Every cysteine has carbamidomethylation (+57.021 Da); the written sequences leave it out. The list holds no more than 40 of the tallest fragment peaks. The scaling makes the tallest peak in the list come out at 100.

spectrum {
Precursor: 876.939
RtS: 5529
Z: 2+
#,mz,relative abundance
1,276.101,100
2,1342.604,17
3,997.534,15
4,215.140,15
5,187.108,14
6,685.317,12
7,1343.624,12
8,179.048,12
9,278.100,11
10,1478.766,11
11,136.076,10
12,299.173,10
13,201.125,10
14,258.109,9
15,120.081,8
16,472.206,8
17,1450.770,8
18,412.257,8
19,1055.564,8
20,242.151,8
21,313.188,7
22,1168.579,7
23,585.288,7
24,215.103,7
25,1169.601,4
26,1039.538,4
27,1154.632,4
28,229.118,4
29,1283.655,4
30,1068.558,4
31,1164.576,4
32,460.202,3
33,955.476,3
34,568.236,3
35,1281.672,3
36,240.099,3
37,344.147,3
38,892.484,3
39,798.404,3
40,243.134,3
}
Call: DVEQLEQLIESHDVV
Confidence in the match: firm
Modified residues: none
Formula: C75H121N19O29
Calculated mass: 1751.8578 Da
Matched intensity: 19%
Protein's organism: Homo sapiens
Neutral mass: 1751.863 Da
Specificity: one end was not made by the enzyme
Fragment annotation:
- 685.317: y6
- 798.404: y7 +I
- 1039.538: y9 +QL
- 1168.579: y10 +E
- 1281.672: y11 +L
- 215.103: b2 +DV
- 344.147: b3 +E
- 472.206: b4 +Q
- 585.288: b5 +L
- 955.476: b8 +EQL
- 1068.558: b9 +I
- 187.108: a2

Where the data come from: Sampled organism(s): Homo sapiens. Sample details: material: tracheal aspirate; clinical group: intubated premature infant with lung injury. The sample was digested using trypsin. Instrument used: Q Exactive. Fragmentation used: HCD.